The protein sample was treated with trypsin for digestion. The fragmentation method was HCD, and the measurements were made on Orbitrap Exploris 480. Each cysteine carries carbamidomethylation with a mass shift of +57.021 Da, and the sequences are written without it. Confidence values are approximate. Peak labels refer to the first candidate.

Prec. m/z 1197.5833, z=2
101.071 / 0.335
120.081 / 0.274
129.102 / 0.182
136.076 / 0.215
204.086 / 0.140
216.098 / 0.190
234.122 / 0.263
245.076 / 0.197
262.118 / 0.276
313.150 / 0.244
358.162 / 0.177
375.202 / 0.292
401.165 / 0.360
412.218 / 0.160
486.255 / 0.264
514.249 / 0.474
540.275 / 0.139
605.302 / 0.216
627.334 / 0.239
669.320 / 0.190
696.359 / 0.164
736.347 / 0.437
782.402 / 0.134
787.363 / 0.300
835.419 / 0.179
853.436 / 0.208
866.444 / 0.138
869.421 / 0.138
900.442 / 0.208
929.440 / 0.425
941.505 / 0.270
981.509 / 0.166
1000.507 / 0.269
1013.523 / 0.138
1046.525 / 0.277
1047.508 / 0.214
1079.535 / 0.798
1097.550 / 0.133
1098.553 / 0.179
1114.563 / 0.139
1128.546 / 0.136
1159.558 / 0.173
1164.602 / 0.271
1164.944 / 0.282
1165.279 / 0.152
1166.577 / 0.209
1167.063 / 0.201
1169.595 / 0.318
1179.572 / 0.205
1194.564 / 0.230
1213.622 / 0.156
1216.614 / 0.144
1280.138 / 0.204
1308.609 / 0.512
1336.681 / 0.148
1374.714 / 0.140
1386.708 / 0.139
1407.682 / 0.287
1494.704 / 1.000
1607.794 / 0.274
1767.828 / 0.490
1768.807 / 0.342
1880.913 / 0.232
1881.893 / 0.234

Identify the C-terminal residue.
That is lysine (K).

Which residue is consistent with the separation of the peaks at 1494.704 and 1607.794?
Gap 113.090: leucine or isoleucine (L/I), residue mass 113.084.

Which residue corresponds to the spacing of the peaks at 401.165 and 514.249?
The residue mass of leucine or isoleucine (L/I) is 113.084, which matches the gap of 113.084.

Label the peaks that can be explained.
605.302: y5
736.347: y6
835.419: y7
1079.535: y9
1194.564: y10
1308.609: y11
1407.682: y12
1494.704: y13
1607.794: y14
1767.828: y15
1880.913: y16
401.165: b4
514.249: b5
627.334: b6
787.363: b7
900.442: b8
129.102: a2
486.255: a5
245.076: internal DE
358.162: internal DEI
120.081: imm(F)

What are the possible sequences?
GVDEIICISVNDPFVMNSWAK, good, 90%

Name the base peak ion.
m/z 1494.704 = y13; the last 13 residues (SVNDPFVMNSWAK), charge 1+.

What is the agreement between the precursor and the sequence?
The expected m/z is 1197.5771, making the error +5.2 ppm.

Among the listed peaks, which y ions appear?
y5, y6, y7, y9, y10, y11, y12, y13, y14, y15 and y16.